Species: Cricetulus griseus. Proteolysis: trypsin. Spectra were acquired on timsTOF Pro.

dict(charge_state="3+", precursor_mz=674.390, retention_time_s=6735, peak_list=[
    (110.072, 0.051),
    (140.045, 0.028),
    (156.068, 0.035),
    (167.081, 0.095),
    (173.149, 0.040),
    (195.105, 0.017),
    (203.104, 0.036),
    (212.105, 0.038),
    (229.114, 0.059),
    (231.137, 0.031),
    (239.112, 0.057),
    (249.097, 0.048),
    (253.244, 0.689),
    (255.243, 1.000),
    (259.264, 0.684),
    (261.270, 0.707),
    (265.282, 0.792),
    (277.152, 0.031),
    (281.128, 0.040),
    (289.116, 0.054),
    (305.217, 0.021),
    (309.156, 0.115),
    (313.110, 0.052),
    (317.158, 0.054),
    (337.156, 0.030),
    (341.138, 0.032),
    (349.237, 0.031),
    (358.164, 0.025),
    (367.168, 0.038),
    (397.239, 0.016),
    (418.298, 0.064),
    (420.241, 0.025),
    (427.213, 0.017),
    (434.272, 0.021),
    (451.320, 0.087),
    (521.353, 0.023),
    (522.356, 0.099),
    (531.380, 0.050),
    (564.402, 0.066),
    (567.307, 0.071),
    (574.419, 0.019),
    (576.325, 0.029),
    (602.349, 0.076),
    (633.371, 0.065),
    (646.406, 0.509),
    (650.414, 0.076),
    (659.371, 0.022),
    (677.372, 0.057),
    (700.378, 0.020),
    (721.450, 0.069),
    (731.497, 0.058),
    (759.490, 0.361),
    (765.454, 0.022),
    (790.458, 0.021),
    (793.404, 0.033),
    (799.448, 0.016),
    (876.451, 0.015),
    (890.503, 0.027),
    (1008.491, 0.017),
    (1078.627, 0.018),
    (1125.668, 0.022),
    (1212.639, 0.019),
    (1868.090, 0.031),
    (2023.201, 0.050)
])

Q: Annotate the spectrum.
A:
- 451.320: y1 +K(tmtpro)
- 522.356: y2 +A
- 650.414: y3 +Q
- 721.450: y4 +A
- 418.298: b1 +(tmtpro)-L
- 531.380: b2 +L
- 646.406: b3 +D
- 759.490: b4 +L
- 731.497: a4

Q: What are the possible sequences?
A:
1) (tmtpro)-LLDLPNSGGEAQAK(tmtpro)	0.99

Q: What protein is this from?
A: 3-hydroxyacyl-CoA dehydrogenase type-2 (H671_xg20529, A0A061HXL9), residues 39 to 52; the same sequence is also encoded elsewhere (other genes: 1).

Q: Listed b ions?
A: b1, b2, b3 and b4.

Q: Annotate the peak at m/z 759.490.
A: m/z 759.490 = b4; the first 4 residues (LLDL), charge 1+.

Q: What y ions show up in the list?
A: y1, y2, y3 and y4.